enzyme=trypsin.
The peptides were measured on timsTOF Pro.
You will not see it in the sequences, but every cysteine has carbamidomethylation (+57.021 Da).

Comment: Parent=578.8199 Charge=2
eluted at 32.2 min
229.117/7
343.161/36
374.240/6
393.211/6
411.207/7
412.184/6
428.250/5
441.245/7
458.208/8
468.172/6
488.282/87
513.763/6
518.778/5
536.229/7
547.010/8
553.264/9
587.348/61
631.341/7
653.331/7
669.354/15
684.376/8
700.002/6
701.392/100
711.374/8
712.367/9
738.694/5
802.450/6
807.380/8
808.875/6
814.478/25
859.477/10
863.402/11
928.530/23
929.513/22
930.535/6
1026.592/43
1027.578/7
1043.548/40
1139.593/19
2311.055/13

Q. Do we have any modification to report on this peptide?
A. None to report.

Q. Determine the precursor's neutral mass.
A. Computed: 1155.625 Da. Method: (m/z − 1.00728) × 2.

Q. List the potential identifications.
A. IDNINVGGQVK
Probability: 99%
Could also be: none

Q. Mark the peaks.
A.
- b2, 229.117
- b3, 343.161
- y3, 374.240
- NINV internal, 441.245
- y5, 488.282
- y10-NH3^2, 513.763
- b5-NH3, 553.264
- y6, 587.348
- b6, 669.354
- y7, 701.392
- y8, 814.478
- y9, 928.530
- y10, 1043.548

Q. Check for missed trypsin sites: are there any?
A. Count: 0.

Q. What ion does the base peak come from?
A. m/z 701.392 represents y7, namely the last 7 residues (NVGGQVK), charge 1+.